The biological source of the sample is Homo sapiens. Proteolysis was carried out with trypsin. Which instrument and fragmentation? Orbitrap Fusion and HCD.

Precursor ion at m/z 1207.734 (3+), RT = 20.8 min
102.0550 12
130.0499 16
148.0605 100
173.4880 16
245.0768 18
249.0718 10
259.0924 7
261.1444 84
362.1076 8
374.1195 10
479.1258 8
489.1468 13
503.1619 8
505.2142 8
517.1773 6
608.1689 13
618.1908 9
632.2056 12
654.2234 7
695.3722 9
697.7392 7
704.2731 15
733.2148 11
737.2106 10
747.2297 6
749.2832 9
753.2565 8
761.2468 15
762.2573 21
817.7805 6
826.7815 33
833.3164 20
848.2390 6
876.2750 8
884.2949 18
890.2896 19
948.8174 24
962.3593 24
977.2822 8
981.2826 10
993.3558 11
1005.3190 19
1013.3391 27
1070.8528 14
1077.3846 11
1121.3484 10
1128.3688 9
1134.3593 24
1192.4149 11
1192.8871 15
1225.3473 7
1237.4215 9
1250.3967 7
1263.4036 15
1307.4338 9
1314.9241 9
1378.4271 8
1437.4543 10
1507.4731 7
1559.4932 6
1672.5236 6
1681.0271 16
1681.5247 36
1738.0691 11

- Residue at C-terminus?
  Glutamate [E].

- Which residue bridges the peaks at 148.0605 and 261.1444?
  That is a gap of 113.0839, so it matches leucine or isoleucine (L/I) (residue mass 113.0841).

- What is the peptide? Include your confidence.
  KEDSDEEEDDDSEEDEEDDEDEDEDEDEIE (confident, 99%)

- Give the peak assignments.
  imm(E) 102.06
y1-H2O 130.05
y1 148.06
int. ED 245.08
int. EE 259.09
y2 261.14
int. DEE 374.12
int. EEDD 489.15
int. DEEE 503.16
y4 505.21
b11^2 654.22
b12^2 697.74
b6 704.27
y6 749.28
b13-H2O^2 753.26
b13^2 762.26
b14-H2O^2 817.78
b14^2 826.78
b7 833.32
b15^2 884.29
b16^2 948.82
b8 962.36
y8 993.36
b17^2 1013.34
b18^2 1070.85
b9 1077.38
b19^2 1128.37
b10 1192.41
b20^2 1192.89
y10 1237.42
b21^2 1250.40
b11 1307.43
b22^2 1314.92
b28-NH3^2 1672.52
b28^2 1681.03
b28^2 isotope 1681.52

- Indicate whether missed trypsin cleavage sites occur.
  Yes, 1; the enzyme did not cut after K1.

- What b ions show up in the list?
  b6, b7, b8, b9, b10, b11, b12, b13, b14, b15, b16, b17, b18, b19, b20, b21, b22 and b28.